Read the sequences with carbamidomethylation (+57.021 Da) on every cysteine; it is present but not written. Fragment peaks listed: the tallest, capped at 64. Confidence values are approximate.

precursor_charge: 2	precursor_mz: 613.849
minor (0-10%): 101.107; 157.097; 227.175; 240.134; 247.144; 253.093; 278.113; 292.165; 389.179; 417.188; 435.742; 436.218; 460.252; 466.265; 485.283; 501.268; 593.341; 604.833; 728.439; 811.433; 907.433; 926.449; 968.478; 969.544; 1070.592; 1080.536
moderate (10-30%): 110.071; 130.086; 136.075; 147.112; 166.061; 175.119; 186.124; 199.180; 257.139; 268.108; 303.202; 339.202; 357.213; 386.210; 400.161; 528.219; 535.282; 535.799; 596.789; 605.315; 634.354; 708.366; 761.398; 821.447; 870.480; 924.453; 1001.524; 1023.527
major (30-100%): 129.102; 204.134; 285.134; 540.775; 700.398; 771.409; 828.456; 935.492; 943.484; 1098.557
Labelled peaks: 175.119 y(1), 436.218 y(4), 535.282 y(5), 634.354 y(6), 771.409 y(7), 386.210 y(7)²⁺, 870.480 y(8), 435.742 y(8)²⁺, 969.544 y(9), 485.283 y(9)²⁺, 1070.592 y(10), 535.799 y(10)²⁺, 157.097 b(2), 357.213 b(4), 593.341 b(6), 240.134 b(3)-H2O, 339.202 b(4)-H2O, 129.102 a(2), 604.833 prec-H2O²⁺, 110.071 H immonium
Leading candidate: GVTVVHVVSSSR (confidence 90%)
Mods: none; Monoisotopic mass: 1225.6779 Da; Intensity explained: 28%; Precursor neutral mass: 1225.683 Da
Likely co-fragmented peptide: KYNLGNAYVGK/2 at m/z 613.83, with 147.112 y(1), 204.134 y(2), 292.165 b(2), 303.202 y(3), 466.265 y(4), 708.366 y(7), 761.398 b(7), 821.447 y(8), 924.453 b(8), 935.492 y(9), 1023.527 b(9), 1098.557 y(10)

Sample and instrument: The digesting enzyme was trypsin. The instrument in this experiment was Orbitrap Exploris 480; ions were fragmented by HCD.